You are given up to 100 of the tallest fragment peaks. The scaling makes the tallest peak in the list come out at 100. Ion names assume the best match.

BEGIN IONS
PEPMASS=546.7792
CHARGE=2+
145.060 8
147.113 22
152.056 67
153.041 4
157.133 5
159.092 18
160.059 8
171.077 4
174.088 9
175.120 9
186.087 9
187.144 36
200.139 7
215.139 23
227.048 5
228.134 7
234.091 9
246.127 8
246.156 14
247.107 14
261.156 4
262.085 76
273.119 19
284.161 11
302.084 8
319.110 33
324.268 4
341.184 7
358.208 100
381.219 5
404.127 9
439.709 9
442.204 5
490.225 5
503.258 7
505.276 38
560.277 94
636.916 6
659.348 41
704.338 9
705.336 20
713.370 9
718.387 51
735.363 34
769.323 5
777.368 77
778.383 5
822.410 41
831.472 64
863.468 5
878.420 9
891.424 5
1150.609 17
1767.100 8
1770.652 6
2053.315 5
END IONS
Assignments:
147.113 → y1 +K
261.156 → y2 +N
358.208 → y3 +P
505.276 → y4 +F
718.387 → y6 +NV
831.472 → y7 +I
262.085 → b2 +TC[Carbamidomethyl]
341.184 → y3-NH3
234.091 → a2
Proposed sequence: TC[Carbamidomethyl]INVFPNK
P(correct): 99%
Modifications: carbamidomethylation on C2
Theoretical neutral mass: 1091.5434 Da
Mass error: +0.4 ppm
Explained intensity: 33%
Cleavages seen: 6 of 8
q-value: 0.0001
Source protein: CTCHY-type domain-containing protein (CELE_F33A8.4, O62214)
Location: 174-182
Taxon: Caenorhabditis elegans

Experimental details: The material is from Caenorhabditis elegans. Recorded for this sample: material: whole worm lysate, RNA bait pulldown; time: gravid adult; medium: NGM plates with E. coli HB101. For digestion, trypsin was used. Instrument used: Q Exactive. Note that fragments of known charge are reported as if singly charged.